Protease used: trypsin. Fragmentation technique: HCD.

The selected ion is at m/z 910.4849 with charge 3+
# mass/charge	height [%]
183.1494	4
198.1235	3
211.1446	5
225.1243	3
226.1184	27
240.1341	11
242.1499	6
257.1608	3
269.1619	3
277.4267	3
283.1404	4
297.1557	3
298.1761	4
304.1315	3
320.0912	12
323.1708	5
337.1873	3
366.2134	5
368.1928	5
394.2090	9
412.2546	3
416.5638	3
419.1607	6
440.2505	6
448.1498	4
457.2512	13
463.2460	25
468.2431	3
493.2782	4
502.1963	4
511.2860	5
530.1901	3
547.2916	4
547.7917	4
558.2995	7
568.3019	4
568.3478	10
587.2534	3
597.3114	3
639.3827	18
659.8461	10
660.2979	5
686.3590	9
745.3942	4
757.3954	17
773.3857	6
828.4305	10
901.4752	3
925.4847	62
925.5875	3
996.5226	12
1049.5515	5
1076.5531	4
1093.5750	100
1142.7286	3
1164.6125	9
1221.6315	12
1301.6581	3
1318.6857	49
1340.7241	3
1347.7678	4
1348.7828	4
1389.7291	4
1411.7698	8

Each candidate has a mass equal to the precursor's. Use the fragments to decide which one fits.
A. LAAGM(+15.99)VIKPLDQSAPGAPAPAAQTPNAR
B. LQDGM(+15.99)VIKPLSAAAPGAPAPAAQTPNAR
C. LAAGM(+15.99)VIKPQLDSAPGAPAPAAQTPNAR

B fits best. b and y ions matched to peaks: 17 for A, 21 for B and 17 for C.

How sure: 99%
What each peak is: 183.1494 PL-CO internal; 211.1446 PL internal; 225.1243 b2-NH3; 226.1184 APG internal; 240.1341 AAP internal; 242.1499 b2; 283.1404 PNA internal; 297.1557 AAPG internal; 298.1761 PLS internal; 304.1315 GM(+15.99)V internal; 320.0912 DGM(+15.99) internal; 323.1708 PGAP internal; 337.1873 APAP internal; 368.1928 PAAQ internal; 394.2090 PGAPA internal; 419.1607 DGM(+15.99)V internal; 440.2505 PLSAA internal; 448.1498 QDGM(+15.99) internal; 457.2512 y4; 463.2460 y9(2+); 511.2860 PLSAAA internal; 547.2916 y11(2+); 547.7917 y11(2+) iso1; 558.2995 y5; 659.8461 y14(2+); 660.2979 b6; 686.3590 y6; 745.3942 a7; 757.3954 y7; 773.3857 b7; 828.4305 y8; 901.4752 b8; 925.4847 y9; 996.5226 y10; 1076.5531 y11-NH3; 1093.5750 y11; 1164.6125 y12; 1221.6315 y13; 1301.6581 y14-NH3; 1318.6857 y14; 1340.7241 b13; 1347.7678 b14-CH4SO; 1348.7828 b14-CH4SO iso1; 1389.7291 y15; 1411.7698 b14